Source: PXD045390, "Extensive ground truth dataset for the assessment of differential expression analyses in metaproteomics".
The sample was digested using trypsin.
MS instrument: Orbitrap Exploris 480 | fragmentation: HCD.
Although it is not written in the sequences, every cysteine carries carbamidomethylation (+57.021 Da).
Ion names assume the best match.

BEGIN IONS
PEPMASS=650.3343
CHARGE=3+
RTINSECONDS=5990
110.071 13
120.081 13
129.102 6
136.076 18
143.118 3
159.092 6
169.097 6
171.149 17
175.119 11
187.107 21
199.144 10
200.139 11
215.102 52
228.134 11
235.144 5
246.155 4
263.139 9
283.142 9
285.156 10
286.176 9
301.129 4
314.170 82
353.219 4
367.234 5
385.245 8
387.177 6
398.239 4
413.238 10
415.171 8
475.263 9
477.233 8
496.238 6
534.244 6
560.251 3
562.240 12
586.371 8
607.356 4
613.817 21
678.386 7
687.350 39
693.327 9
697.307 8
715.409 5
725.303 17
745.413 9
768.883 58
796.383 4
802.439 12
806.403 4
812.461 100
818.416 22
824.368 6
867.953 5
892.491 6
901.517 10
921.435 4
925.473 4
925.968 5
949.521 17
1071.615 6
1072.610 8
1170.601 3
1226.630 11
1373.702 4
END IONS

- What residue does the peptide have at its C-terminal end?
  It is arginine (R).

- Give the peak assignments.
  175.119  y1 +R
246.155  y2 +A
586.371  y6
715.409  y7 +E
812.461  y8 +P
949.521  y9 +H
475.263  y9(2+)
1226.630  y12 +GGY
613.817  y12(2+)
1373.702  y13 +F
687.350  y13(2+)
768.883  y14(2+) +Y
818.416  y15(2+) +V
867.953  y16(2+) +V
925.473  y17(2+) +D
215.102  b2 +VD
314.170  b3 +V
413.238  b4 +V
187.107  a2
286.176  a3
385.245  a4
171.149  internal-VV-CO
199.144  internal-VV
235.144  internal-VY-CO
263.139  internal-VY
301.129  internal-YH
415.171  internal-GGYH
477.233  internal-DVVY
110.071  immonium H
120.081  immonium F
136.076  immonium Y
925.968  y17(2+) isotope

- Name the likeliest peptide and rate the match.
  VDVVYFGGYHPEGGLLAR
Match confidence: 99%
Looks chimeric with: NLGLVGAVELASR/2 at m/z 649.88, with b2 228.134, b3 285.156, b4 398.239, y8 802.439, y11 1071.615